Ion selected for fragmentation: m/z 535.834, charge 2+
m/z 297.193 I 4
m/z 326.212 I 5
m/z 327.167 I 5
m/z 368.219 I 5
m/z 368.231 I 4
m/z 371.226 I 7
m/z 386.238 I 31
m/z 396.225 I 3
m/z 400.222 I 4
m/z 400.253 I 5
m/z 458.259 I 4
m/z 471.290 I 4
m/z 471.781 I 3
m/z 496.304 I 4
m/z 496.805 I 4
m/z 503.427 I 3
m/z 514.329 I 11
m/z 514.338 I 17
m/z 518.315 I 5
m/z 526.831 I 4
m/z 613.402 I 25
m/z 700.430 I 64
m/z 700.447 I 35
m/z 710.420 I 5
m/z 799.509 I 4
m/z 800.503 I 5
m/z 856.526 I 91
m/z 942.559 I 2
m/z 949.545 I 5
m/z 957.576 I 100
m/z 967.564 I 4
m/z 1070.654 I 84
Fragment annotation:
y4	386.24
y5	514.34
y6	613.40
y7	700.43
y8	799.51
y8(2+)	400.25
y9	856.53
y10	957.58
b4	371.23
b5	458.26
y4-18	368.23
precursor-18(2+)	526.83
precursor	1070.65
int KPA	297.19
Best candidate: LTGVSVKPAAK (99%)
Molecular formula: C48H87N13O14 | Share of listed intensity explained: 80% | Backbone bonds with an ion: 7 of 10 | Precursor neutral mass: 1069.653 Da

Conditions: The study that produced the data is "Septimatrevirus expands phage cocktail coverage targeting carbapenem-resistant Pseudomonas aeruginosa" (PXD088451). The sample was digested using trypsin. Instrument | timsTOF HT.